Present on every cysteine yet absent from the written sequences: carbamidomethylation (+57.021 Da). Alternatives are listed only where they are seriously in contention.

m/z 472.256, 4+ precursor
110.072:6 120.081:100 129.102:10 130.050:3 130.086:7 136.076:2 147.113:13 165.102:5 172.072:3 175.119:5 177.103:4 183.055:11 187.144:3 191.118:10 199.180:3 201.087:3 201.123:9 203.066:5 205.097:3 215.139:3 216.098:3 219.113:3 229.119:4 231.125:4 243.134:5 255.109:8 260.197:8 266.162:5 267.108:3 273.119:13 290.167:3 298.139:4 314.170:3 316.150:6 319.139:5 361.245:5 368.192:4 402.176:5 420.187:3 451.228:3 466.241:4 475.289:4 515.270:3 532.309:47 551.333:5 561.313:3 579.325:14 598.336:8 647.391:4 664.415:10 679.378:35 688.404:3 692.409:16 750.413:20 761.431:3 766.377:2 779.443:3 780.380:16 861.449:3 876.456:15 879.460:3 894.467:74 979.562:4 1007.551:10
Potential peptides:
1. KHEALLSDLEAFGNTIK - very strong
Modified residues: none
Calculated mass: 1884.9945 Da
Cleavages seen: 14 of 16
Neutral mass: 1884.995 Da
Interpreted peaks:
| m/z | ion |
|---|---|
| 110.072 | immonium H |
| 120.081 | immonium F |
| 129.102 | y1-H2O |
| 130.086 | y1-NH3 |
| 147.113 | y1 |
| 172.072 | GN internal |
| 177.103 | FG-CO internal |
| 187.144 | TI-CO internal |
| 191.118 | AF-CO internal |
| 201.087 | EA internal |
| 201.123 | LS internal |
| 203.066 | SD internal |
| 205.097 | FG internal |
| 215.139 | TI internal |
| 216.098 | NT internal |
| 219.113 | AF internal |
| 229.119 | DL internal |
| 243.134 | LE internal |
| 255.109 | GNT-H2O internal |
| 260.197 | y2 |
| 266.162 | b2 |
| 267.108 | HE internal |
| 273.119 | GNT internal |
| 290.167 | b5(2+) |
| 298.139 | LSD-H2O internal |
| 314.170 | EAL internal |
| 316.150 | LSD internal |
| 319.139 | FGN internal |
| 361.245 | y3 |
| 420.187 | FGNT internal |
| 451.228 | HEAL internal |
| 466.241 | b4 |
| 475.289 | y4 |
| 532.309 | y5 |
| 551.333 | a5 |
| 561.313 | b5-H2O |
| 579.325 | b5 |
| 664.415 | a6 |
| 679.378 | y6 |
| 692.409 | b6 |
| 750.413 | y7 |
| 761.431 | b7-H2O |
| 779.443 | b7 |
| 861.449 | y8-H2O |
| 876.456 | b8-H2O |
| 879.460 | y8 |
| 894.467 | b8 |
| 979.562 | a9 |
| 1007.551 | b9 |

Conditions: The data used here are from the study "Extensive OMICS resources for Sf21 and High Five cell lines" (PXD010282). Organisms in this study: Spodoptera frugiperda and Trichoplusia ni. Sample details: strain: Sf21; material: cells; extract: tryptic peptides, high pH reversed-phase prefractionated; method: MaxQuant Andromeda peak list, HCD FTMS. Digest: trypsin. Fragments with a clear isotope pattern were recalculated as singly charged ions.